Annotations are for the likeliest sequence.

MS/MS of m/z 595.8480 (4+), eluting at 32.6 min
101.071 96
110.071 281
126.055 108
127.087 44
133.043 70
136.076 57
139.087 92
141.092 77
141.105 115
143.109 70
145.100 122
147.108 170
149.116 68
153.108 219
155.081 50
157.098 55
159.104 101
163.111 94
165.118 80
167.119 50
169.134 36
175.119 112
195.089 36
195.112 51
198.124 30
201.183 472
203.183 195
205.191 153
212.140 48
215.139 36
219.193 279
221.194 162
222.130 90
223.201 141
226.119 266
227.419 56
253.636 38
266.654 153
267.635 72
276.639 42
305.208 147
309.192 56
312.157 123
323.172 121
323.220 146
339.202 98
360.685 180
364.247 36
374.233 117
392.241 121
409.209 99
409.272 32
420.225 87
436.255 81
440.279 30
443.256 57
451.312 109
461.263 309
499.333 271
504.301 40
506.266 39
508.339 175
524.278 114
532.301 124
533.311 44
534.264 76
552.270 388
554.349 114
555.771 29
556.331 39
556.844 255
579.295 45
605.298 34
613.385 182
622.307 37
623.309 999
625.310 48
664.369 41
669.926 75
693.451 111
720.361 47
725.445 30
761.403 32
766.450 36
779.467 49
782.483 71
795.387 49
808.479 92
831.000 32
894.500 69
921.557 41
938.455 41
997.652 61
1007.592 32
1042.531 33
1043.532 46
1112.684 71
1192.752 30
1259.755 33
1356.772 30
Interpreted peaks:
ion	m/z
Imm-Q	101.071
Imm-C(cam)	133.043
int. PPQ	323.172
int. PQL	339.202
a1	364.247
b1	392.241
int. PPPQ	420.225
int. PPQL	436.255
y1	451.312
y4^2+	499.333
y2	508.339
a2	524.278
b2-H2O	534.264
b2	552.270
y10^3+	554.349
y5^2+	556.844
b3-H2O	605.298
y6^2+	613.385
b3	623.309
y7^2+	669.926
b4	720.361
y8-NH3^2+	725.445
y9^2+	782.483
y10^2+	831.000
y4	997.652
b7	1042.531
y5	1112.684
Ranking:
1. [iTRAQ8plex]-SC[Carbamidomethyl]APPPQLLN[Deamidated]GK[iTRAQ8plex]GK[iTRAQ8plex], very high, 99%
Chemical formula: C84[13C]21H178N27[15N]3O29S | Mass error: -3.5 ppm | Intensity explained: 36% | Bond coverage: 11 of 13 | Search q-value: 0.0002 | Protein match: Complement factor H (CFH, A0A452FF76) | Precursor neutral mass: 2379.363 Da

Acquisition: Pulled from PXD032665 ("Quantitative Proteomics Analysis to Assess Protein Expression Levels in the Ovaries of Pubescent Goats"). Organism: Capra hircus. Recorded for this sample: strain: Anhui white goat; material: ovary; itraq mix: prepubertal and pubertal ovaries. The peptides result from digestion with trypsin. Note that the instrument was Q Exactive HF.